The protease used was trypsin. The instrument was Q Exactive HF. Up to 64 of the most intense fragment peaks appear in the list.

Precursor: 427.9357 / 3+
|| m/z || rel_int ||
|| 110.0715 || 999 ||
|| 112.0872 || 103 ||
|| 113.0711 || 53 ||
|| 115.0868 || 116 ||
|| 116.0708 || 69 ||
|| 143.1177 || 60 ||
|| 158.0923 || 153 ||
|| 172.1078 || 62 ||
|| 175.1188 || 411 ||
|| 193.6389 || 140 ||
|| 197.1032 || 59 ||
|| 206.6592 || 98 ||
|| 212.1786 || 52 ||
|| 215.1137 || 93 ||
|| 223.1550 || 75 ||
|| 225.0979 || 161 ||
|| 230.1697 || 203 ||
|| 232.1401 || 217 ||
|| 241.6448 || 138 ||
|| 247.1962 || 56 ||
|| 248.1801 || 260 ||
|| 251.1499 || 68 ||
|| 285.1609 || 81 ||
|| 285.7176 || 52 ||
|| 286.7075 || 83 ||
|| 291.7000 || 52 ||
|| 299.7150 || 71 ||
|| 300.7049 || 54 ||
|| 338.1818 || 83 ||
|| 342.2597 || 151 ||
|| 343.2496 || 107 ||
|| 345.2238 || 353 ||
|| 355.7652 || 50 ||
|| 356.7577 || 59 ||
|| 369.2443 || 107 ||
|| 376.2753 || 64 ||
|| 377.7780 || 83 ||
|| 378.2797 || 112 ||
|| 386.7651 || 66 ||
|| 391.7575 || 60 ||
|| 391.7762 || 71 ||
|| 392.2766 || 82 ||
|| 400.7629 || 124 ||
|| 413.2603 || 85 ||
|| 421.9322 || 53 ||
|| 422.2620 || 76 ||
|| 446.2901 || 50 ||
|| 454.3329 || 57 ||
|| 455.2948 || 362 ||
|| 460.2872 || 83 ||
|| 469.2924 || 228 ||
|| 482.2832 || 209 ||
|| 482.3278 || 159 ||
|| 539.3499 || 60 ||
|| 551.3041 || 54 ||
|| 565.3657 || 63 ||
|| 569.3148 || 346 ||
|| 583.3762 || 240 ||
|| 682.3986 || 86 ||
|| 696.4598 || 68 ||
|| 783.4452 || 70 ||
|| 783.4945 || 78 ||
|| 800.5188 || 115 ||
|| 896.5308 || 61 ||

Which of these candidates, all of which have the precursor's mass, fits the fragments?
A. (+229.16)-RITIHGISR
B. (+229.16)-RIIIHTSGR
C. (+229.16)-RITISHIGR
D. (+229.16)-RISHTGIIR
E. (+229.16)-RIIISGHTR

The answer is (+229.16)-RITISHIGR, option C.

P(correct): 99%
Matched peaks:
110.07 → imm H
175.12 → y1
345.22 → y3
569.31 → y5
583.38 → b3-NH3
469.29 → b6 2+
232.14 → y2
482.28 → y4
230.17 → intact tag
225.10 → int SH
482.33 → b2-NH3
158.09 → y1-NH3
193.64 → b1 2+
241.64 → y4 2+
400.76 → b5 2+
800.52 → b5
112.09 → imm R-NH3
215.11 → y2-NH3
682.40 → y6
338.18 → int ISH
460.29 → b6-H2O 2+
285.16 → y5 2+
783.49 → b5-NH3
422.26 → parent-NH3 3+
223.16 → int HI-CO
783.45 → y7
251.15 → int HI
696.46 → b4-NH3
896.53 → y8
391.76 → b5-H2O 2+
197.10 → int SH-CO
551.30 → y5-H2O
300.70 → b3 2+
421.93 → parent-H2O 3+
291.70 → b3-H2O 2+